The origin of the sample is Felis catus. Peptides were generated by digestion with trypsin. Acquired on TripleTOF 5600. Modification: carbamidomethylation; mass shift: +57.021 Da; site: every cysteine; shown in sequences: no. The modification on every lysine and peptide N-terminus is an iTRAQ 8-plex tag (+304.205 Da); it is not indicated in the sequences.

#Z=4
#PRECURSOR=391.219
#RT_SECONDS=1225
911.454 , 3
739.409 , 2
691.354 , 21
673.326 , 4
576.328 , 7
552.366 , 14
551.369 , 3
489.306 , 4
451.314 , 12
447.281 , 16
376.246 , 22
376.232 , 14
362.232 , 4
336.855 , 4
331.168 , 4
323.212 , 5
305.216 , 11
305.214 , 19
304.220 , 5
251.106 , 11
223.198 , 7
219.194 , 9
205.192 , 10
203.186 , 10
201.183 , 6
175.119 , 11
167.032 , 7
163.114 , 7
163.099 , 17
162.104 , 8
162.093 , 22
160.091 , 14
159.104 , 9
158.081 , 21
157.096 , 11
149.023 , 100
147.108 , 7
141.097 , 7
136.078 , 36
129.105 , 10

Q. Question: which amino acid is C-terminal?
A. Lysine (K)

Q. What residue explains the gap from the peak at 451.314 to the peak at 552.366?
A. The match is threonine (T): gap 101.052, residue mass 101.048.

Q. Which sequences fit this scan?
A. AAEDYGVTK
Confidence: 99%

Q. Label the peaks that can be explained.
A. 136.078: imm Y; 305.214: cleaved tag; 376.246: b(1); 447.281: b(2); 451.314: y(1); 552.366: y(2); 576.328: b(3); 691.354: b(4); 911.454: b(6)

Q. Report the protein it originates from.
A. Transgelin (TAGLN, A0ABI8ADB1), residues 129 to 137.